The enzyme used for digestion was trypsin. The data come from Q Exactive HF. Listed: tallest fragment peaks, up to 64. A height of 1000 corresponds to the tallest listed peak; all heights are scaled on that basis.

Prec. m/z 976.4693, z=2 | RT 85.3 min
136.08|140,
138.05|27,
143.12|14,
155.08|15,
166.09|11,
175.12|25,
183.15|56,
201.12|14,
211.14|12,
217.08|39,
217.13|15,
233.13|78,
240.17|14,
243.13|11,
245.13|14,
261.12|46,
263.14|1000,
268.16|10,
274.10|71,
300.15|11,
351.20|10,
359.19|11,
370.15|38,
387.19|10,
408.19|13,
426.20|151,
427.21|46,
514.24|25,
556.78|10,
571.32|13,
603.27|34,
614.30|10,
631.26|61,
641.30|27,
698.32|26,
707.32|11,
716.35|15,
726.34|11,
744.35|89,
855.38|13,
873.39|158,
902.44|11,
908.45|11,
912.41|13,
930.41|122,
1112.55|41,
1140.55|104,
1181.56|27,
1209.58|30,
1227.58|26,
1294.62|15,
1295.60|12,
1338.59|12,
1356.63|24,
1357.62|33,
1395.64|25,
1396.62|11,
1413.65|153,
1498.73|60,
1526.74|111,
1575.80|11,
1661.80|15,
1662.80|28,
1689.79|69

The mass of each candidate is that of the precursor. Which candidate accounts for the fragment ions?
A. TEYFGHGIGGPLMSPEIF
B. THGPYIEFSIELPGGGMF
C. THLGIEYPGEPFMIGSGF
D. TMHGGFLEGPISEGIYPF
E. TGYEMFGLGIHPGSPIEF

Choice D, TMHGGFLEGPISEGIYPF. Totals of matched b and y ions: 1 for A, 1 for B, 1 for C, 17 for D and 1 for E.

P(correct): 99%
Ion assignments:
  166.09 y1
  263.14 y2
  426.20 y3
  370.15 b3
  631.26 b6
  744.35 b7
  873.39 b8
  930.41 b9
  514.24 b10++
  1140.55 b11
  1227.58 b12
  614.30 b12++
  1356.63 b13
  1413.65 b14
  707.32 b14++
  1526.74 b15
  1689.79 b16
  245.13 y2-H2O
  408.19 y3-H2O
  726.34 b7-H2O
  855.38 b8-H2O
  1209.58 b12-H2O
  1395.64 b14-H2O
  698.32 b14-H2O++
  603.27 a6
  716.35 a7
  1112.55 a11
  1498.73 a15
  1661.80 a16
  155.08 int(GP)
  183.15 int(PI-CO)
  201.12 int(IS)
  211.14 int(PI)
  217.08 int(SE)
  233.13 int(YP-CO)
  243.13 int(LE)
  261.12 int(YP)
  268.16 int(GPI)
  274.10 int(SEG)
  300.15 int(LEG)
  387.19 int(ISEG)
  136.08 imm(Y)
  1662.80 a16 isotope